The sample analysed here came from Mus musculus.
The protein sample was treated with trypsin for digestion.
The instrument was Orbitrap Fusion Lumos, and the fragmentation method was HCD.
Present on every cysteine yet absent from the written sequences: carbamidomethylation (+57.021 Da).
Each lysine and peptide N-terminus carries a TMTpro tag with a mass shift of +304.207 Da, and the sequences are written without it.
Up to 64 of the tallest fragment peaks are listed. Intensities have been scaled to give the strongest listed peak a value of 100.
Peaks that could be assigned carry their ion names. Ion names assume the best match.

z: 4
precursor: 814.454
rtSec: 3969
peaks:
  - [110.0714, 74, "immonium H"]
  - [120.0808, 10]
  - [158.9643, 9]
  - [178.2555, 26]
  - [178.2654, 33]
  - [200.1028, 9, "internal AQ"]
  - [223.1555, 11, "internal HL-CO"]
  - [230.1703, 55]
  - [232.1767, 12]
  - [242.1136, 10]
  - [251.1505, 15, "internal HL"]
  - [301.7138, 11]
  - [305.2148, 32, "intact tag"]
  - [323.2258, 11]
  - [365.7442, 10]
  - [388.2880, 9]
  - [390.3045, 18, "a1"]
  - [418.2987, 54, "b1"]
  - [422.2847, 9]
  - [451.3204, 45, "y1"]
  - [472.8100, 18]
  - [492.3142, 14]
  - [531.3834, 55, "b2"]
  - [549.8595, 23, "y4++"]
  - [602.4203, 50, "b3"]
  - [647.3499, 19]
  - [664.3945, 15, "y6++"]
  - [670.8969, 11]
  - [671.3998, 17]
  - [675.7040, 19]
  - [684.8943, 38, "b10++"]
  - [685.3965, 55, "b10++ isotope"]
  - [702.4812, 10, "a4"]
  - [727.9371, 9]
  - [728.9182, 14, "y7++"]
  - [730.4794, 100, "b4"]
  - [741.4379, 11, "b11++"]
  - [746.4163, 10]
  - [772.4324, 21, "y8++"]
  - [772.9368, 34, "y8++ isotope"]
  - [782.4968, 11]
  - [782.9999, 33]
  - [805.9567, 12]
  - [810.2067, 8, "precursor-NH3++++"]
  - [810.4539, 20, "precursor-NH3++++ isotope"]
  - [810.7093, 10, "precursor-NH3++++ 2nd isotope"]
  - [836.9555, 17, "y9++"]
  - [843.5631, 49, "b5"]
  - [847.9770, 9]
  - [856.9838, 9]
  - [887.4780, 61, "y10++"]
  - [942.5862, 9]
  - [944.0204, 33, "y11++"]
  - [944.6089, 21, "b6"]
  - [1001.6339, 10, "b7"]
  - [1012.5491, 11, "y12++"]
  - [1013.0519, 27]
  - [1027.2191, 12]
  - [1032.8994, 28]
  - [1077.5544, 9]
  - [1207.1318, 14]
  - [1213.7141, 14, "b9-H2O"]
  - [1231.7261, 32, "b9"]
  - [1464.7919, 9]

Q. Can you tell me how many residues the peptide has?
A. 21 residues long.

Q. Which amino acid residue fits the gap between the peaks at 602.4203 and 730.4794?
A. Delta = 128.0591; match: glutamine (Q) (residue mass 128.0586).

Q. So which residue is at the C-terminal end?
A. Lysine [K].

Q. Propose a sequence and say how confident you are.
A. ILAQITGTEHLTESENDNTKK (prob. 90%)

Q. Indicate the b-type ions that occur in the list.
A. b1, b2, b3, b4, b5, b6, b7, b9, b10 and b11.

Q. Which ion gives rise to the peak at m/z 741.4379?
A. You are looking at b11++ at m/z 741.4379, which corresponds to the first 11 residues (ILAQITGTEHL), charge 2+.

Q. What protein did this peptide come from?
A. PDZ and LIM domain protein 5 (Pdlim5, Q8CI51), residues 285 to 305.